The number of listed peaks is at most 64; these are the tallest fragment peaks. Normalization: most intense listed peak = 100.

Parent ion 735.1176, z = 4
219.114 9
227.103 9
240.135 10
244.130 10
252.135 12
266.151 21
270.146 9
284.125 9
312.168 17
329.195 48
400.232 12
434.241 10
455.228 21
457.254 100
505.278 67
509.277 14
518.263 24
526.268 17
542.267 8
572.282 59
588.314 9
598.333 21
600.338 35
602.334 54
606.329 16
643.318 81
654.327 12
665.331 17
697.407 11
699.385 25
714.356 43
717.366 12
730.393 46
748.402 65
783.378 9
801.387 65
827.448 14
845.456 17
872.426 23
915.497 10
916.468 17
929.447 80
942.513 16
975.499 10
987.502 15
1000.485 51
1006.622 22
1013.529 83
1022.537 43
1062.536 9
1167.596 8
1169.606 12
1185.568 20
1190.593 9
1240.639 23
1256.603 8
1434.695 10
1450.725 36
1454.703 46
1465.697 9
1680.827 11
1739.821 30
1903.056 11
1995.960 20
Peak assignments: 219.114: int FA, 227.103: int PE, 240.135: int APA, 244.130: b3, 252.135: int ATP-H2O, 266.151: int PPA, 270.146: int ATP, 312.168: y3-NH3, 329.195: y3, 400.232: y4, 434.241: int PPAPA, 455.228: int PTAGQ, 457.254: y5, 505.278: int PPAPAA, 509.277: b6, 518.263: int PPPPE, 526.268: int PTAGQA, 542.267: int PPEFA, 572.282: y6, 588.314: b7-H2O, 606.329: b7, 643.318: y7, 665.331: int PPPPEF, 714.356: y8, 717.366: y32++++, 730.393: b9-H2O, 748.402: b9, 783.378: y9-H2O, 801.387: y9, 827.448: b10-H2O, 845.456: b10, 872.426: y10, 929.447: y11, 942.513: b11, 1000.485: y12, 1185.568: y14, 1256.603: y15, 1454.703: y17, 1995.960: y22
Ranked matches:
* AATPPAPAAPPPPEFAPTAGQAGASAADGAPGR (prob. 0.99)
PTMs: none
Intensity explained: 68%
Backbone bonds with an ion: 20 of 32
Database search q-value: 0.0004
Precursor neutral mass: 2936.441 Da
Residues the ladder does not order: A2-T3, P4-A6, P12-A16, P17-T18, G20-Q21, P31-R33

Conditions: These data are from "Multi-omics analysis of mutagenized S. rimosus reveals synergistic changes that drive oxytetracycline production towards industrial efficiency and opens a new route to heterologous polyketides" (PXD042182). The analysed material came from Streptomyces rimosus subsp. rimosus. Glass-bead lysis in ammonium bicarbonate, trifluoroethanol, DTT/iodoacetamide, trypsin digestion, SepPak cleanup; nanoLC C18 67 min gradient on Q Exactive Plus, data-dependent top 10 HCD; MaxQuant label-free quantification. The sample was digested using trypsin. Fragment peaks have been charge-reduced to 1+ wherever their charge could be determined.